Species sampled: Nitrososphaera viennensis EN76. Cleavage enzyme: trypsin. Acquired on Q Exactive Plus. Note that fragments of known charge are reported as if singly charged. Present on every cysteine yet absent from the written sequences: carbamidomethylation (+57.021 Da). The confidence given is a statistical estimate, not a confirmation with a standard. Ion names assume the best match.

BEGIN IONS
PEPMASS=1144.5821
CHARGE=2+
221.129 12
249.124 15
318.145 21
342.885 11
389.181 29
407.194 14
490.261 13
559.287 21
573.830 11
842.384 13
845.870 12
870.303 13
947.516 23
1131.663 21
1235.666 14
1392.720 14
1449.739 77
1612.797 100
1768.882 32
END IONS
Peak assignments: y_15 = 1612.80 | y_14 = 1449.74 | y_17 = 1768.88 | b_4-H2O = 389.18 | y_9 = 947.52 | b_3-H2O = 318.15 | b_6-H2O = 559.29 | b_2 = 249.12 | b_4 = 407.19 | y_13 = 1392.72 | y_4 = 490.26 | a_2 = 221.13
Best candidate: TFSALGVYGCTAITALTAQNTK
Conf.: fairly high, 90%
Other possibilities: none
Elemental formula: C100H162N26O33S; Calculated mass: 2287.1518 Da; Explained intensity: 80%; Bond coverage: 8 of 21; Protein match: Putative phosphomethylpyrimidine kinase (thiD, A0A060HDX8); Residues: 54-75; Taxon: Nitrososphaera viennensis; Measured neutral mass: 2287.150 Da; Residues the ladder does not order: T1-F2, S3-A4, G6-V7, C10-I13, T14-A18, Q19-K22